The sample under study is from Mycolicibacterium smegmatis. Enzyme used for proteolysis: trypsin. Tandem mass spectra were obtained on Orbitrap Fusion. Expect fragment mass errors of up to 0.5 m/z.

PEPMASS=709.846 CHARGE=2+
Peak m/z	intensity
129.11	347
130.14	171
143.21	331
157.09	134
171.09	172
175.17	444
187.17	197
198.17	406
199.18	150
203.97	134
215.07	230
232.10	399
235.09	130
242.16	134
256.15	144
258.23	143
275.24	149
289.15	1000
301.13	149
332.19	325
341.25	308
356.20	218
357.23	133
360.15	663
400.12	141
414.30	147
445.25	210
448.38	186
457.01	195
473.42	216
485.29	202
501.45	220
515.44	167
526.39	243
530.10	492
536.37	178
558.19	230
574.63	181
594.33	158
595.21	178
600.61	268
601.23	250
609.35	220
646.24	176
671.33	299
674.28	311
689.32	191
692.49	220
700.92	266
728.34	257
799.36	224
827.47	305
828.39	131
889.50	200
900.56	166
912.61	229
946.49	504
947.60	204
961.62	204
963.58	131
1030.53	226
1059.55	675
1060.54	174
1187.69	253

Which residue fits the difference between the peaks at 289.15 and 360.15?
Between the peaks lies a gap of 71.00, matching alanine (A), for which the residue mass is 71.04.

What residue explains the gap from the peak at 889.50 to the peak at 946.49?
Observed difference: 56.99. Matching residue: glycine (G). Residue mass: 57.02.

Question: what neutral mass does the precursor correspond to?
1417.677 Da [(m/z − 1.00728) × 2].

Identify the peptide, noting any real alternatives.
{"AC[Carbamidomethyl]GAIGPHEHLGVT": "confident, 99%"}

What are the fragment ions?
232.10 [b2+], 289.15 [b3+], 332.19 [a4+], 360.15 [b4+], 445.25 [a5+ or y8++], 526.39 [y5+], 530.10 [b6+ or y10++], 594.33 [y12++], 609.35 [b7-H2O+], 674.28 [y13++], 700.92 [parent-H2O++], 889.50 [y8+], 946.49 [y9+], 947.60 [y9+ isotope], 1030.53 [b10+], 1059.55 [y10+], 1060.54 [y10+ isotope], 1187.69 [y12+]

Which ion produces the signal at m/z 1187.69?
The peak at m/z 1187.69 is y12+: the last 12 residues (GAIGPHEHLGVT), charge 1+.

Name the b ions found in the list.
b2, b3, b4 and b10.

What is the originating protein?
Carbohydrate kinase FGGY (MSMEI_1337, I7F889), residues 435 to 448; it is shared, with other genes numbering 1.

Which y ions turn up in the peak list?
y5, y8, y9, y10, y12 and y13.